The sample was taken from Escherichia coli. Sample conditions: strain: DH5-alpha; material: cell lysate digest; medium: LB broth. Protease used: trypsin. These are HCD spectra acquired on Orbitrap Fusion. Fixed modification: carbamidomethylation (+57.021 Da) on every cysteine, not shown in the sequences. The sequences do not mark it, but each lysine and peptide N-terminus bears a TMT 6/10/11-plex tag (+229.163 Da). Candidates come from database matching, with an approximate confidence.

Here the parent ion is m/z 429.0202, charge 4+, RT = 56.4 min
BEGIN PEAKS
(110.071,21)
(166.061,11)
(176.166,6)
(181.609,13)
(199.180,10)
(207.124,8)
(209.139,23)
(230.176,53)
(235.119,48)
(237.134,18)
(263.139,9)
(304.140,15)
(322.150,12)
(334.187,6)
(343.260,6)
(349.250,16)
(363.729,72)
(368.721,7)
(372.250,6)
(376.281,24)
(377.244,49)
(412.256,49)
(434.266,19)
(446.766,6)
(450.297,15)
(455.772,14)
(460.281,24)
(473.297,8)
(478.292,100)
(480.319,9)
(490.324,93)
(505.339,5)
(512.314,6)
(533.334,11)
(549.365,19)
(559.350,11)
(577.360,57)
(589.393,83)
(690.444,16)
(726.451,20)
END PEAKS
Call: FTVLISPHVNK (99%)
PTMs: only the fixed ones | Calculated mass: 1712.0391 Da | Protein match: Small ribosomal subunit protein uS10 (rpsJ, P0A7R7) | Protein positions: 49-59 | Species: Escherichia coli | Observed mass: 1712.052 Da | Stretches of unproven order: none
Peak labels:
BEGIN PEAKS
(110.071,21) imm H
(166.061,11) n/a
(176.166,6) n/a
(181.609,13) n/a
(199.180,10) n/a
(207.124,8) internal PH-CO
(209.139,23) internal HV-CO
(230.176,53) n/a
(235.119,48) internal PH
(237.134,18) internal HV
(263.139,9) n/a
(304.140,15) n/a
(322.150,12) n/a
(334.187,6) n/a
(343.260,6) n/a
(349.250,16) a1
(363.729,72) y4^2
(368.721,7) n/a
(372.250,6) n/a
(376.281,24) y1
(377.244,49) b1
(412.256,49) y5^2
(434.266,19) n/a
(446.766,6) y6-H2O^2
(450.297,15) a2
(455.772,14) y6^2
(460.281,24) b2-H2O
(473.297,8) y2-NH3
(478.292,100) b2
(480.319,9) n/a
(490.324,93) y2
(505.339,5) n/a
(512.314,6) y7^2
(533.334,11) n/a
(549.365,19) a3
(559.350,11) b3-H2O
(577.360,57) b3
(589.393,83) y3
(690.444,16) b4
(726.451,20) y4
END PEAKS